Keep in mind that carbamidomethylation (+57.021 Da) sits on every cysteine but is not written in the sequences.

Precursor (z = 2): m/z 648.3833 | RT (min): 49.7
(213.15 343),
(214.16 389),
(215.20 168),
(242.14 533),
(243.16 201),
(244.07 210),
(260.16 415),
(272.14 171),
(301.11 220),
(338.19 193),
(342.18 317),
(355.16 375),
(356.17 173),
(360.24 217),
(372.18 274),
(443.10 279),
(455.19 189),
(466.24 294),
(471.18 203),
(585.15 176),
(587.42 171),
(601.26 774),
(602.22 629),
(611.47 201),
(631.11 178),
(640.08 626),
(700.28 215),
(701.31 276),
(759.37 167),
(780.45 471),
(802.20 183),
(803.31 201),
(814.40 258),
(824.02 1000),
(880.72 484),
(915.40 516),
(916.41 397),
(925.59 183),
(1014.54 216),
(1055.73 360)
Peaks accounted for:
* 260.16 = y(2) +LK
* 601.26 = y(5) +PED
* 301.11 = y(5)++
* 700.28 = y(6) +V
* 471.18 = y(8)++ +QL
* 242.14 = b(2) +QL
* 355.16 = b(3) +L
* 338.19 = b(3)-NH3
* 466.24 = b(4)-NH3
* 214.16 = a(2)
* 455.19 = a(4)
Candidate peptides:
1. QLLQLVPEDLK (99%)
Mods: none
Chemical formula: C59H102N14O18
Monoisotopic mass: 1294.7497 Da
Precursor error: +1.8 ppm
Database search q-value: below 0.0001
Protein: DNA topoisomerase 3 (topB, P96583)
Location: 546-556
Neutral mass: 1294.752 Da

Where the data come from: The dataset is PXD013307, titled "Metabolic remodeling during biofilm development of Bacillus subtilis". Sample: Bacillus subtilis subsp. subtilis NCIB 3610 = ATCC 6051 = DSM 10. Conditions of this sample: strain: NCIB 3610; material: pellicle biofilm cells; time: 28 h. Digestion was done with trypsin. Which fragmentation method? HCD. Expect fragment mass errors of up to 0.5 m/z.